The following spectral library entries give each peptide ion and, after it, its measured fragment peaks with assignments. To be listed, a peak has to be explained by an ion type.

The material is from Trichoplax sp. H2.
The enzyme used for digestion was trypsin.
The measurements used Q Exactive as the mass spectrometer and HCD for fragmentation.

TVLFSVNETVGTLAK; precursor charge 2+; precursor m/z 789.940
120.081/474 <imm. F>
129.102/328 <y(1)-H2O>
147.112/236 <y(1)>
173.128/887 <a(2)>
201.123/1000 <b(2)>
314.207/281 <b(3)>
348.191/84 <int. LFS>
932.510/112 <y(9)>
1031.562/105 <y(10)>
1118.604/399 <y(11)>
1265.671/280 <y(12)>
Posterior probability: 0.99